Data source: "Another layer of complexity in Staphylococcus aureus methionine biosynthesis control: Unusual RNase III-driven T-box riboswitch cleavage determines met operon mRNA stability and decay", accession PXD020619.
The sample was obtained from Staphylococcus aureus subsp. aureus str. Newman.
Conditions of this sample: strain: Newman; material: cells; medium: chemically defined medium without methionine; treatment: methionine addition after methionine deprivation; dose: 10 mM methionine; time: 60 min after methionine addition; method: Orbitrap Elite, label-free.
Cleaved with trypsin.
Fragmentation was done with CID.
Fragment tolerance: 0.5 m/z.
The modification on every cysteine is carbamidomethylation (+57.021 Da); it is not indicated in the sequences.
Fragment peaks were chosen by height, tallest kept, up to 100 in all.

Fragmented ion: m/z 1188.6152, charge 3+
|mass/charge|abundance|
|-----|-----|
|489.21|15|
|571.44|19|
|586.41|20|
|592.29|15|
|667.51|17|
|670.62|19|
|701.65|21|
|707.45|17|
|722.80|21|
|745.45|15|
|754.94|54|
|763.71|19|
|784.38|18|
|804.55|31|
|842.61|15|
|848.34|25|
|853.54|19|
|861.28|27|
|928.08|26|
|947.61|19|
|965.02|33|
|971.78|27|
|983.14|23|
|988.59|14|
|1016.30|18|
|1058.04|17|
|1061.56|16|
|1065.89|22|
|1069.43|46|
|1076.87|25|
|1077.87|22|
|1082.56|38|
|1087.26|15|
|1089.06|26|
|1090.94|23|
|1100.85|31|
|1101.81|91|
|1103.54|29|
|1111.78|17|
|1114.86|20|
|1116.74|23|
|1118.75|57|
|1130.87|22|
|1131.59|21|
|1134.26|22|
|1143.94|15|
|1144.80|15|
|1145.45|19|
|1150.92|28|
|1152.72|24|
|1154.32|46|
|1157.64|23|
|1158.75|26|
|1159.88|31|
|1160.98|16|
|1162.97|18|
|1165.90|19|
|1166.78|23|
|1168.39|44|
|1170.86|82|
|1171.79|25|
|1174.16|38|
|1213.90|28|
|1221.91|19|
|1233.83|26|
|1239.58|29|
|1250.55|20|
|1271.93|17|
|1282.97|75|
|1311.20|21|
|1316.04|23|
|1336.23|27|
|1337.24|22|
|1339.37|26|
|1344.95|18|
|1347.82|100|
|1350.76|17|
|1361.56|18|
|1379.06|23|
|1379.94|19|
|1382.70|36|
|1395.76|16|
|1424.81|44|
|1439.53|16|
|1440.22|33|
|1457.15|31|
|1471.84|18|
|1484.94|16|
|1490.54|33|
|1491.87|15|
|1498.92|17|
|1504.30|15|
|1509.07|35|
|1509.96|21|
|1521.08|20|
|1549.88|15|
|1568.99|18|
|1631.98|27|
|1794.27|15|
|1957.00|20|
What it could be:
* ATSYYTLAESLGAVESLISVPALM[+15.9949]THASIPADIR: fairly confident
Modifications: oxidation on M24
Chemical formula: C158H255N39O52S
Calculated mass: 3562.8229 Da
Mass error: +0.2 ppm
Share of listed intensity explained: 22%
Cleavages seen: 11 of 33
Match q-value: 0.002
Protein match: Cystathionine gamma-synthase (metB, A0A0H3K724)
Stretches of unproven order: A1-T2, S3-Y5, A8-E9, S10-G12, V14-S19, P21-H26, A27-I29, P30-R34
Interpreted peaks:
| m/z | ion |
|---|---|
| 571.44 | y5 |
| 586.41 | b5 |
| 754.94 | y14++ |
| 804.55 | y15++ |
| 842.61 | y8 |
| 1069.43 | y20++ or b10-H2O |
| 1118.75 | y21++ |
| 1131.59 | y32+++ |
| 1154.32 | y22++ |
| 1233.83 | b24-H2O++ |
| 1239.58 | b12-H2O or y24++ |
| 1282.97 | y25++ |
| 1361.56 | b26++ |
| 1382.70 | y27++ |
| 1439.53 | y28++ |
| 1509.07 | y14 |
| 1509.96 | y14 M+1 |
| 1957.00 | b19 |